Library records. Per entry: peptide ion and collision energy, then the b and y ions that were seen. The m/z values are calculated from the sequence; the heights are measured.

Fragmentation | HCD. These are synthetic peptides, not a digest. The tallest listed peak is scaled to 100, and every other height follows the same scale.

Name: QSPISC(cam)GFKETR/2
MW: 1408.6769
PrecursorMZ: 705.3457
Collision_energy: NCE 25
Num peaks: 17
175.119 5 y1
216.098 10 b2
276.167 16 y2
405.209 2 y3
426.235 3 b4
449.216 2 y7 2+
492.732 9 y8 2+
533.304 3 y4
597.800 100 y10 2+
641.316 12 y11 2+
737.394 8 y6
897.425 5 y7
984.457 16 y8
1097.541 3 y9
1134.525 3 b10
1194.594 21 y10
1235.573 2 b11

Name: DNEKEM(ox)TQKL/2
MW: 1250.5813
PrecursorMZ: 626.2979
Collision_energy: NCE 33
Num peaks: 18
230.077 66 b2
260.197 100 y2
359.120 35 b3
388.255 8 y3
447.242 12 y7 2+
487.215 8 b4
489.303 9 y4
511.763 10 y8 2+
560.751 18 b9 2+
568.784 40 y9 2+
616.257 25 b5
636.339 16 y5
763.293 23 b6
765.381 28 y6
864.340 11 b7
893.476 36 y7
992.399 27 b8
1022.519 15 y8

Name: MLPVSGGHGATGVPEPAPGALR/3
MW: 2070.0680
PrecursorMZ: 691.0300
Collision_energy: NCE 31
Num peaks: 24
175.119 6 y1
245.132 10 b2
257.161 10 y5 2+
292.679 2 y6 2+
341.206 22 y7 2+
416.262 2 y4
454.253 18 y9 2+
513.314 30 y5
584.352 6 y6
681.404 100 y7
715.381 2 y15 2+
779.387 1 b8
810.447 8 y8
815.918 7 y18 2+
836.408 2 b9
865.453 2 y19 2+
892.443 9 b20 2+
907.500 81 y9
913.979 29 y20 2+
1008.493 2 b11
1063.589 5 y11
1065.515 11 b12
1164.583 23 b13
1292.696 2 y14

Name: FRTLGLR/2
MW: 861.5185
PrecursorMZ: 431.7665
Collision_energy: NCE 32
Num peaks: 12
175.119 80 y1
288.203 3 y2
304.177 15 b2
344.711 1 b6 2+
345.224 23 y3
358.232 13 y6 2+
405.224 7 b3
458.309 27 y4
518.309 9 b4
559.356 100 y5
575.330 51 b5
688.414 37 b6

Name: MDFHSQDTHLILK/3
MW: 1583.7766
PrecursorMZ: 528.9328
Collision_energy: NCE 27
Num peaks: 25
147.113 30 y1
247.075 27 b2
260.197 16 y2
312.216 14 y5 2+
362.739 80 y6 2+
373.281 9 y3
431.163 3 b7 2+
481.687 2 b8 2+
484.282 3 y8 2+
486.365 15 y4
527.798 33 y9 2+
531.202 7 b4
550.217 28 b9 2+
596.328 42 y10 2+
606.759 42 b10 2+
618.234 2 b5
663.301 38 b11 2+
669.862 54 y11 2+
719.843 20 b12 2+
724.472 3 y6
727.375 100 y12 2+
839.499 6 y7
861.320 29 b7
962.367 4 b8
1054.589 8 y9

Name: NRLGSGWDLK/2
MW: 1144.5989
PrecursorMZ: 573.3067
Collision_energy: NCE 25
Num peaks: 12
147.113 16 y1
260.197 74 y2
271.151 3 b2
375.224 4 y3
443.712 5 b8 2+
500.254 1 b9 2+
528.289 1 b5
762.378 3 y7
771.390 4 b7
875.462 5 y8
886.417 100 b8
999.501 25 b9

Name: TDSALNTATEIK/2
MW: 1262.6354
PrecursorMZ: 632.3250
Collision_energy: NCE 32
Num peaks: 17
147.113 17 y1
217.082 82 b2
260.197 23 y2
304.114 34 b3
375.151 18 b4
389.239 11 y3
445.253 2 y8 2+
488.235 6 b5
490.287 24 y4
561.324 22 y5
662.372 36 y6
703.326 1 b7
776.415 100 y7
889.499 67 y8
960.536 26 y9
1047.568 54 y10
1162.595 8 y11

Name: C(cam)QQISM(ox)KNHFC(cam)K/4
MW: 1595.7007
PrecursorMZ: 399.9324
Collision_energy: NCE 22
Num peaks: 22
147.113 3 y1
227.610 3 y3 2+
289.096 22 b2
296.139 3 y4 2+
307.143 11 y2
356.497 32 y8 3+
381.839 9 b9 3+
394.192 28 y9 3+
417.155 51 b3
417.208 15 y6 2+
436.878 16 y10 3+
454.212 22 y3
479.564 7 y11 3+
484.206 11 b11 3+
490.726 34 y7 2+
530.239 16 b4
534.242 100 y8 2+
572.255 8 b9 2+
590.784 9 y9 2+
591.271 9 y4
705.314 3 y5
833.409 2 y6